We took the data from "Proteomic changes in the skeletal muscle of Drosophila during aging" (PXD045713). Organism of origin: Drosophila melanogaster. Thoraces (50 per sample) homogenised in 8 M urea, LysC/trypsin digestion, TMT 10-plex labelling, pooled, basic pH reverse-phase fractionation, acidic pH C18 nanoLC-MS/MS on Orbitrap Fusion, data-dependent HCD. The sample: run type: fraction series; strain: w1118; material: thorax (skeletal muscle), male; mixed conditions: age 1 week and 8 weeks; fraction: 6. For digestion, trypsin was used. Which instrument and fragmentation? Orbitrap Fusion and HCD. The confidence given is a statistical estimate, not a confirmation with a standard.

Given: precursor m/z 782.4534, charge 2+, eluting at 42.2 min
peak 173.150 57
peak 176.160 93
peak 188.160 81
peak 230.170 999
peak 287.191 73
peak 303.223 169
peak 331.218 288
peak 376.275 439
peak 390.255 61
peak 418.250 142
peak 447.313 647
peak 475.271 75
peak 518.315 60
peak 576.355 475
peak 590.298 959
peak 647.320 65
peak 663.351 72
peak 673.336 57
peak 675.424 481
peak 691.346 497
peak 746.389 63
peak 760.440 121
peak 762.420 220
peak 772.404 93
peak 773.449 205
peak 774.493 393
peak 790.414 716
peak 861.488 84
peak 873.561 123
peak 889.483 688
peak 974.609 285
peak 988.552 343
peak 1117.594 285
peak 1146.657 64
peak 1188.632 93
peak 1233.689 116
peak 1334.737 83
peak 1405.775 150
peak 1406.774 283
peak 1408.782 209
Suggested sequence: (tmt)-TSGDTVVVEAK(tmt) 99%
Chemical formula: C62[13C]8H120N14[15N]2O23 | Monoisotopic mass: 1562.8921 Da | Mass error: +0.1 ppm | Share of listed intensity explained: 87% | Bond coverage: 10 of 10 | Protein: CG7409 (Dmel\CG7409, Q9VSA9) | Organism: Drosophila melanogaster
Ion assignments:
y1: 376.275
y2: 447.313
y3: 576.355
y4: 675.424
y5: 774.493
y6: 873.561
y7: 974.609
y9: 1146.657
y10: 1233.689
b1: 331.218
b2: 418.250
b3: 475.271
b4: 590.298
b5: 691.346
b6: 790.414
b7: 889.483
b8: 988.552
b9: 1117.594
b10: 1188.632
b5-H2O: 673.336
b6-H2O: 772.404
a1: 303.223
a2: 390.255
a5: 663.351
a6: 762.420
a7: 861.488
parent-H2O 2+: 773.449
intact tag: 230.170